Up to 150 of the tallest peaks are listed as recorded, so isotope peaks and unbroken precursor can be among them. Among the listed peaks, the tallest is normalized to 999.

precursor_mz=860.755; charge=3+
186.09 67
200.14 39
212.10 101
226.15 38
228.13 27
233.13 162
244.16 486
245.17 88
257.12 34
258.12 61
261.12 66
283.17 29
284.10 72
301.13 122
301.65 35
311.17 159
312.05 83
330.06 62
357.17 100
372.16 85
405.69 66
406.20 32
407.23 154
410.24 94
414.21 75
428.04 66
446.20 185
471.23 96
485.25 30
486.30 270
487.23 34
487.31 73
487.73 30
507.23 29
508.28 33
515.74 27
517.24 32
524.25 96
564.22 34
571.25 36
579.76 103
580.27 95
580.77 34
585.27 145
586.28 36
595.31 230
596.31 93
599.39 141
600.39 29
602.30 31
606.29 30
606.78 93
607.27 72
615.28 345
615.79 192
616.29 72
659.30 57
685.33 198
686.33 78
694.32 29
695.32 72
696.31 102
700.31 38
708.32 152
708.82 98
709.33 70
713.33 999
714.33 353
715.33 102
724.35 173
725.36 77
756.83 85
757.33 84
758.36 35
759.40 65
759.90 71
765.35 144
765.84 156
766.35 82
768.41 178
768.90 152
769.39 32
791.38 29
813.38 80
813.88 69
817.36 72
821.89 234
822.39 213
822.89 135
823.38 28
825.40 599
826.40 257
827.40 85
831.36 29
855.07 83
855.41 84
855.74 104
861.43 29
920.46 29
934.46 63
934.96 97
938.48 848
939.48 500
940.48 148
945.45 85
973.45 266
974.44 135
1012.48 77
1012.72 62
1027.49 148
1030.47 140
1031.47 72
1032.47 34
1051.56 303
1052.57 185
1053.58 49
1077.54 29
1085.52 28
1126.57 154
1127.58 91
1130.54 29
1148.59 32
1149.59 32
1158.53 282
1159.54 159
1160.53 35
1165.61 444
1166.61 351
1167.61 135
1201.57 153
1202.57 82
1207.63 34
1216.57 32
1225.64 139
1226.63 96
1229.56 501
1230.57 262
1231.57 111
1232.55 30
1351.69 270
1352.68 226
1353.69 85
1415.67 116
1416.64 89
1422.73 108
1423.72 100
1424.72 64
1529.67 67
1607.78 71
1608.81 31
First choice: RQGENQPYGQAWNIITESTYPK, 99%
Mods: none | Elemental formula: C114H170N32O37 | Monoisotopic mass: 2579.2405 Da | Share of listed intensity explained: 78% | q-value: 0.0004 | Protein match: M16 family peptidase (CCNA_02661, A0A0H3CB39) | Position in protein: 189-210 | Species: Caulobacter vibrioides | Precursor neutral mass: 2579.243 Da
Annotated peaks:
244.16 y2
407.23 y3
508.28 y4
595.31 y5
724.35 y6
825.40 y7
938.48 y8
1051.56 y9
1165.61 y10
1351.69 y11
1422.73 y12
934.46 y16(2+)
471.23 b4
585.27 b5
713.33 b6
357.17 b6(2+)
405.69 b7(2+)
973.45 b8
487.23 b8(2+)
1030.47 b9
515.74 b9(2+)
1158.53 b10
579.76 b10(2+)
1229.56 b11
615.28 b11(2+)
708.32 b12(2+)
1529.67 b13
765.35 b13(2+)
821.89 b14(2+)
226.15 y2-18
1148.59 y10-17
695.32 b6-18
696.31 b6-17
507.23 b9-17(2+)
571.25 b10-17(2+)
606.78 b11-17(2+)
756.83 b13-17(2+)
813.38 b14-17(2+)
685.33 a6
945.45 a8
1130.54 a10
1201.57 a11
855.07 prec-17(3+)
186.09 QG internal
200.14 NI-28 internal
228.13 NI internal
233.13 PY-28 internal
257.12 GQA internal
258.12 AW internal
261.12 PY internal
301.13 WN internal
372.16 AWN internal
414.21 WNI internal
446.20 QPYG internal
517.24 PYGQA internal
245.17 y2+i
406.20 b7(2+)+i
487.73 b8(2+)+i
580.27 b10(2+)+i
580.77 b10(2+)+2i
586.28 b5+i
596.31 y5+i
607.27 b11-17(2+)+i
615.79 b11(2+)+i
616.29 b11(2+)+2i
686.33 a6+i
708.82 b12(2+)+i
709.33 b12(2+)+2i
714.33 b6+i
715.33 b6+2i
725.36 y6+i
757.33 b13-17(2+)+i
765.84 b13(2+)+i
813.88 b14-17(2+)+i
822.39 b14(2+)+i
822.89 b14(2+)+2i
826.40 y7+i
827.40 y7+2i
855.41 prec-17(3+)+i
855.74 prec-17(3+)+2i
934.96 y16(2+)+i
939.48 y8+i
1031.47 b9+i
1032.47 b9+2i
1052.57 y9+i
1149.59 y10-17+i
1159.54 b10+i
1166.61 y10+i
1167.61 y10+2i
1202.57 a11+i
1230.57 b11+i
1231.57 b11+2i
1352.68 y11+i
1353.69 y11+2i

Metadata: The sample was sourced from Caulobacter vibrioides NA1000. The sample: strain: NA1000; material: cells; genotype: wild type; time: exponential phase; medium: PYE; extract: SCX fraction, IMAC phosphopeptide enrichment. Enzymatic digestion was performed using trypsin. The instrument in this experiment was Q Exactive; ions were fragmented by HCD.